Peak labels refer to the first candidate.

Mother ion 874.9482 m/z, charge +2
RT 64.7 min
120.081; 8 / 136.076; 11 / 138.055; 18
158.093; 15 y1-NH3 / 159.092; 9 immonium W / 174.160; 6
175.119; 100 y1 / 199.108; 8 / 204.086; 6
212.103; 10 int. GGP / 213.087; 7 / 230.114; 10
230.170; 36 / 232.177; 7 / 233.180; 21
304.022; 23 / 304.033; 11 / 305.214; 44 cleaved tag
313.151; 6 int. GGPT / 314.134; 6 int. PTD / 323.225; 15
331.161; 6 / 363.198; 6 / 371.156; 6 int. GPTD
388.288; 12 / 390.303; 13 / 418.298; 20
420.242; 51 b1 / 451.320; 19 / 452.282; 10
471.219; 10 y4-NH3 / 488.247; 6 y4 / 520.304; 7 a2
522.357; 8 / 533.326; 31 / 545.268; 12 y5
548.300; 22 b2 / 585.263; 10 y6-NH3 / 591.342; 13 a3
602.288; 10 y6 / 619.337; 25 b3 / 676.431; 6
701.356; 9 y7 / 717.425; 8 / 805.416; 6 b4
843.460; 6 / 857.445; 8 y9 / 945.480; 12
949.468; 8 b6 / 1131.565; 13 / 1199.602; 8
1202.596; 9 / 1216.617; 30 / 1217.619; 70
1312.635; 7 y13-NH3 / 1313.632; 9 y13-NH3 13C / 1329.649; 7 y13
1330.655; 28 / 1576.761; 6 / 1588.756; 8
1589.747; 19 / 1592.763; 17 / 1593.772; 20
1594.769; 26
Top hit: [+304.2071]-DQAWSGVVGGPTDR [99%]
PTMs: a TMTpro tag on the N-terminus
Explained intensity: 41%
Backbone bonds with an ion: 11 of 13
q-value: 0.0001
Protein's organism: Rattus norvegicus
Observed mass: 1747.882 Da
Order not shown by the fragments: P11-D13

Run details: Material from Rattus norvegicus was analysed. Conditions of this sample: strain: Wistar (RjHan:WI), male; material: liver; fraction: 2. Protease for the digest: trypsin. Spectra from Q Exactive HF, fragmentation method HCD.